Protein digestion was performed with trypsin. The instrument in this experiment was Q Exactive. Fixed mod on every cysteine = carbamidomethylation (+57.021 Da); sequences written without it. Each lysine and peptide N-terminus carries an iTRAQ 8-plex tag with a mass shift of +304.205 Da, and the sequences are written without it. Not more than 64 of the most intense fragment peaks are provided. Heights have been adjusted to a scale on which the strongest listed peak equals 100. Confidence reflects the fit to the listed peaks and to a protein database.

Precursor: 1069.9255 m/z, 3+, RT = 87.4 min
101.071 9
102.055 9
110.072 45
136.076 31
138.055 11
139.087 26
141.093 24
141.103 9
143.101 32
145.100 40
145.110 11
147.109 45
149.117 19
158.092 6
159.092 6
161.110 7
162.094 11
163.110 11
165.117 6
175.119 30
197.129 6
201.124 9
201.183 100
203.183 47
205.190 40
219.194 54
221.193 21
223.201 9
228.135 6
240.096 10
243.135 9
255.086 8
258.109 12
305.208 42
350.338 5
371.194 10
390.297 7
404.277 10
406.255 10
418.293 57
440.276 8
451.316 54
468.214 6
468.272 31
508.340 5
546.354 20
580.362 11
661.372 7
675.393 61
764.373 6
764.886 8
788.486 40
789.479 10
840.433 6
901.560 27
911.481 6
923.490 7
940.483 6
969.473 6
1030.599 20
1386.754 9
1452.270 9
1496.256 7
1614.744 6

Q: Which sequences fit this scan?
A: IQEIIEQLDVTTSEYEKEK (99%)

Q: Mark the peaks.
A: 675.393 is b3 | 418.293 is b1 | 451.316 is y1 | 305.208 is whole tag | 788.486 is b4 | 136.076 is imm Y | 901.560 is b5 | 546.354 is b2 | 1030.599 is b6 | 580.362 is y2 | 101.071 is imm Q | 1386.754 is b9 | 102.055 is imm E | 390.297 is a1

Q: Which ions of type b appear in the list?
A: b1, b2, b3, b4, b5, b6 and b9.

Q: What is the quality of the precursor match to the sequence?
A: theoretical_mz=1069.9303; error=-4.5 ppm.

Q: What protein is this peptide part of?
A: 60 kDa heat shock protein, mitochondrial (HSPD1, P10809), residues 371 to 389.